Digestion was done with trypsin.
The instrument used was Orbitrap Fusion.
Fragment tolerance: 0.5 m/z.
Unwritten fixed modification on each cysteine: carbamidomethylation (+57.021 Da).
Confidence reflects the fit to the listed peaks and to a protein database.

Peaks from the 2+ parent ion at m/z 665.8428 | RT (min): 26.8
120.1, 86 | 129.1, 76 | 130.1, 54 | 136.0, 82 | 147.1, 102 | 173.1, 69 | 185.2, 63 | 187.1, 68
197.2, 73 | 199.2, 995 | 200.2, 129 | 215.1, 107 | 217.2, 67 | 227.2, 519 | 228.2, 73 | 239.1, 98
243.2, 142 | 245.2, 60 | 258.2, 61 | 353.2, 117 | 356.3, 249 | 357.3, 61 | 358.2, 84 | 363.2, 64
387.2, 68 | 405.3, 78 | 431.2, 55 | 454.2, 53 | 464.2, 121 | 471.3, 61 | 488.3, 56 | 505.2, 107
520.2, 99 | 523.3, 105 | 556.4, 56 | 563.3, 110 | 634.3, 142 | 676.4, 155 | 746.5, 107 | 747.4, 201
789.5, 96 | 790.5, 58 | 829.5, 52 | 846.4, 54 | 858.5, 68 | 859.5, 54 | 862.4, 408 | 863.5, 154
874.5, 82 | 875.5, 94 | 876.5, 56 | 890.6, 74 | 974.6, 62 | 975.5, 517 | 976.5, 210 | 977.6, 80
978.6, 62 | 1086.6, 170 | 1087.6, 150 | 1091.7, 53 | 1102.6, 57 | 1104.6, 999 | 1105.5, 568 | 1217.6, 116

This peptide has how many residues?
Peptide length = 11 residues.

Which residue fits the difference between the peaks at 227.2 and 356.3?
The interval measures 129.1 and matches glutamate (E), residue mass 129.0.

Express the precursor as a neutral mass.
First m/z − 1.00728, then × 2: 1329.671 Da.

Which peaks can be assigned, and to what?
- y1-H2O, 129.1
- y1, 147.1
- a2, 199.2
- b2, 227.2
- y2-H2O, 258.2
- b3, 356.3
- b3 13C, 357.3
- y3-H2O, 387.2
- y3, 405.3
- y8^2, 488.3
- y4, 520.2
- a5, 556.4
- y5, 634.3
- y6, 747.4
- y7, 862.4
- y7 13C, 863.5
- y8, 975.5
- y8 13C, 976.5
- y9-H2O, 1086.6
- y9, 1104.6
- y9 13C, 1105.5
- y10, 1217.6

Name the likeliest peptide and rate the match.
1. IIELDLNDEEK | 99%

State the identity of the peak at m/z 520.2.
At m/z 520.2 the ion is y4, which denotes the last 4 residues (DEEK), charge 1+.

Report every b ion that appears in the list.
b2 and b3.

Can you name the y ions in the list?
y1, y3, y4, y5, y6, y7, y8, y9 and y10.

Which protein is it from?
Malate dehydrogenase (mdh, A9A450), residues 275 to 285.